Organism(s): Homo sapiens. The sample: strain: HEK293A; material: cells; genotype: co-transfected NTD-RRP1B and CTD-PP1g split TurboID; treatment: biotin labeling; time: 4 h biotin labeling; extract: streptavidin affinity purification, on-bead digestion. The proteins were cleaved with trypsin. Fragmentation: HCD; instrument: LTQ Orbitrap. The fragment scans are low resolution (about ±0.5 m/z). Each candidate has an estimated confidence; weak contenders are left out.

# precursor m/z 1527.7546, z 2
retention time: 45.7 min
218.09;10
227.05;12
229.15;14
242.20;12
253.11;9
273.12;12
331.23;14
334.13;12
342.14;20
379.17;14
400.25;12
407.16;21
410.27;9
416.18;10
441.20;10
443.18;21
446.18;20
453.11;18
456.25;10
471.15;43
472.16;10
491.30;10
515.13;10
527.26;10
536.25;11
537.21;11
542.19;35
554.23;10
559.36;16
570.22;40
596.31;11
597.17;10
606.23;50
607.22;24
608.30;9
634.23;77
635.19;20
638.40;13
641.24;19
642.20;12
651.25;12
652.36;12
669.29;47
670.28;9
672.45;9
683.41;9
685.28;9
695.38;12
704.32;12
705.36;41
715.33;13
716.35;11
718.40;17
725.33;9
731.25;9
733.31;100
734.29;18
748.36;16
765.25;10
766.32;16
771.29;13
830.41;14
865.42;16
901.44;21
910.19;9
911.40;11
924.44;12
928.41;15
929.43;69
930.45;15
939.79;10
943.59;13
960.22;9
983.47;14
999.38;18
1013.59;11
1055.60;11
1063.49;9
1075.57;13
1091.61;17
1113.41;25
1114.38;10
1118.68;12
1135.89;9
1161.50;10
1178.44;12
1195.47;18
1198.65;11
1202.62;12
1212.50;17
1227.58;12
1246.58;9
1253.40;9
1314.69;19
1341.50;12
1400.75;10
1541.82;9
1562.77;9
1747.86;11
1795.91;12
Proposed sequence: M[Oxidation]ADHYVPVPGGPNNNNYANVELILDIAK
Confidence: 99%
Alternatives: none found
Calculated mass: 3053.4917 Da
Error: +1.0 ppm
Intensity explained: 39%
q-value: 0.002
Protein match: Acetyl-CoA carboxylase 1 (ACACA, Q13085)
Protein positions: 171-198
Neutral mass: 3053.495 Da
Annotation: 218.09 y2 | 331.23 y3 | 446.18 y4 | 559.36 y5 | 672.45 y6 | 1013.59 y9 | 1198.65 y11 | 334.13 b3 | 471.15 b4 | 634.23 b5 | 733.31 b6 | 830.41 b7 | 929.43 b8 | 453.11 b4-H2O | 715.33 b6-H2O | 911.40 b8-H2O | 1562.77 b15-NH3 | 443.18 a4 | 606.23 a5 | 705.36 a6 | 901.44 a8 | 472.16 b4 M+1 | 635.19 b5 M+1 | 734.29 b6 M+1 | 930.45 b8 M+1